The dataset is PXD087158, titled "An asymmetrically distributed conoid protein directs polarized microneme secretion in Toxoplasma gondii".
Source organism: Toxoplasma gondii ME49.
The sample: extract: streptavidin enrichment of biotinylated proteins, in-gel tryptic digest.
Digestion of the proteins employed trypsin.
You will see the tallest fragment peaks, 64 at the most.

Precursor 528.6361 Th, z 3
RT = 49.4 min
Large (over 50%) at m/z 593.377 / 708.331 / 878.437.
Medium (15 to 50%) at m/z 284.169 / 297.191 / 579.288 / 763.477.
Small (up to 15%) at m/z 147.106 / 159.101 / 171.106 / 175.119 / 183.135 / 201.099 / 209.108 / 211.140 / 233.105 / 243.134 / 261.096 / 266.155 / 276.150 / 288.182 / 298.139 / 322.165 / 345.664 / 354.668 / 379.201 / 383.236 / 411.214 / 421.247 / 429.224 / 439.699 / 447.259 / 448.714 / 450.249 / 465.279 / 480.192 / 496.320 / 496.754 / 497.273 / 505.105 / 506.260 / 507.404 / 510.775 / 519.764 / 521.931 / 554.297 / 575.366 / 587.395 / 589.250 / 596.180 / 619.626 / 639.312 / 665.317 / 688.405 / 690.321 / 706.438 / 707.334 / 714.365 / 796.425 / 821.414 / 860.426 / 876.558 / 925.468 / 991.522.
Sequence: AHGLAEELGLPLVHK [secure]
Mods: none; Elemental formula: C72H118N20O20; Backbone bonds with an ion: 10 of 14; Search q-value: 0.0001; Protein match: Pentatricopeptide repeat domain-containing protein (TGME49_252210, S8FAS9); Residues: 1330-1344; Order not fixed by the main ion series: A1-H2, G3-A5, H14-K15
Annotated peaks: {"internal EL": 243.134, "y2": 284.169, "y5^2": 297.191, "b7-H2O^2": 345.664, "b7^2": 354.668, "y3": 383.236, "b8^2": 411.214, "b5": 450.249, "y4": 496.320, "b6": 579.288, "y5": 593.377, "y13^2": 688.405, "b7-H2O": 690.321, "b7": 708.331, "y7": 763.477, "b8": 821.414, "b9-H2O": 860.426, "y8": 876.558, "b9": 878.437, "b10": 991.522}